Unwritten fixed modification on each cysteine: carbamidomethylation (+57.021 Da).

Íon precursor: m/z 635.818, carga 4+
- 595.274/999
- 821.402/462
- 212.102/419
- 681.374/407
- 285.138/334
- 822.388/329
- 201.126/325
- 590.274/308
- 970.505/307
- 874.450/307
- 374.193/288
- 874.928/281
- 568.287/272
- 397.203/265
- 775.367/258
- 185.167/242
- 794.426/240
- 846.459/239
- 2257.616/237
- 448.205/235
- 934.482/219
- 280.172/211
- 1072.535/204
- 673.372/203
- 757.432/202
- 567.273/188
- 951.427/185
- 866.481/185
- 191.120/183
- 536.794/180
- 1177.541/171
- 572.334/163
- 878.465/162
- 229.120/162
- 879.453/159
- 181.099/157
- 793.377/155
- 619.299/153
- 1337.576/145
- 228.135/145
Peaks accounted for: 285.138 -> b2, 397.203 -> y3, 448.205 -> b3, 567.273 -> a4, 595.274 -> b4, 775.367 -> y12(2+), 793.377 -> b6, 821.402 -> y6, 874.450 -> y14(2+), 934.482 -> y7, 1072.535 -> b9-H2O, 1177.541 -> y9, 1337.576 -> y10
Candidate peptides:
  HFYFPTPTVLCNEIWTHSYK, 0.99
PTMs: only the fixed ones
Monoisotopic mass: 2539.1995 Da
Matched intensity: 38%
Bonds covered: 10 of 19
Protein: Folate receptor alpha (FOLR1, P15328)
Position in protein: 179-198
Species: Homo sapiens
Precursor neutral mass: 2539.243 Da
Termini: one end was not made by the enzyme

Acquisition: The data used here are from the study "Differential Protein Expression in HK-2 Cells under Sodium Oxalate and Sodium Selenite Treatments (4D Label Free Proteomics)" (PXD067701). Organism of origin: Homo sapiens. Recorded for this sample: strain: HK-2; material: cells. The peptides come from proteins digested with trypsin. The fragmentation method was HCD, and the measurements were made on Q Exactive.